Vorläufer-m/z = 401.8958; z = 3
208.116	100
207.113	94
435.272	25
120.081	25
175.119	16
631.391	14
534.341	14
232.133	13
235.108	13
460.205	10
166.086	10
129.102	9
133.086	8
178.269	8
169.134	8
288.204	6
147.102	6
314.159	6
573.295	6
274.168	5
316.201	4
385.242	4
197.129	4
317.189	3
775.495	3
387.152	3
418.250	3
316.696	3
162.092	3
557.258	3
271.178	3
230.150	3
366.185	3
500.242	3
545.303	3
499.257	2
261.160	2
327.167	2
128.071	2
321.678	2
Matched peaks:
120.081: imm(F)
175.119: y1
230.150: b2
271.178: y2-NH3
288.204: y2
316.201: y5++
327.167: b3-H2O
418.250: y3-NH3
435.272: y3
460.205: b4
534.341: y4
573.295: b5
631.391: y5
Leading candidate: TKDDIPVFLR - very high, 99%
Elemental formula: C55H90N14O16 | Theoretical neutral mass: 1202.6659 Da | Matched intensity: 29% | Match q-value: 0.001 | Taxon: Homo sapiens

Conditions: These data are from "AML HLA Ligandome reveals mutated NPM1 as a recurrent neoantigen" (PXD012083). Sample from Homo sapiens. Sample conditions: clinical group: acute myeloid leukemia; extract: HLA-bound peptides (immunoprecipitation). No protease digestion was performed before the peptides were measured. Method used for fragmentation: HCD.